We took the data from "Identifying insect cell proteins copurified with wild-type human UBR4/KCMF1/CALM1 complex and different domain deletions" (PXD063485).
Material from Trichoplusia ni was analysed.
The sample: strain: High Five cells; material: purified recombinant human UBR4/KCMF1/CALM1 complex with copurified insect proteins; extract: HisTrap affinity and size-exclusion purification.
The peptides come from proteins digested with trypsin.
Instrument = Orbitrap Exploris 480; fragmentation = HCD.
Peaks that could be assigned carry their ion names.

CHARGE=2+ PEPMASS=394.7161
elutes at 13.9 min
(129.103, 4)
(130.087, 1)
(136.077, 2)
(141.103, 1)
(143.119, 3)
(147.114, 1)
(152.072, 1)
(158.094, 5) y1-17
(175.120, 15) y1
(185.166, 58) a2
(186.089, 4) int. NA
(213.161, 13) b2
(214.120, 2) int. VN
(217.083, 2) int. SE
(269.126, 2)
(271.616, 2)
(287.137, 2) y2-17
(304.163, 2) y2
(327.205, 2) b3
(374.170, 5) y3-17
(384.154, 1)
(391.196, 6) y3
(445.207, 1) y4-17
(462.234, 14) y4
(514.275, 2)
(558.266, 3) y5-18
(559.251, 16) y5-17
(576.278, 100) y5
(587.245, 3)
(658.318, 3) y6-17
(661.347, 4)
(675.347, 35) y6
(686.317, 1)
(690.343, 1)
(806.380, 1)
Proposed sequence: IVNASER
Confidence: 99%
PTMs: none
Elemental formula: C32H57N11O12
Calculated monoisotopic mass: 787.4188 Da
Error: -1.5 ppm
Intensity explained: 90%
Protein: Trafficking protein particle complex subunit 13 (LOC113498428, A0A7E5W0R5)
Neutral mass: 787.418 Da
Residues whose order the peaks leave open: none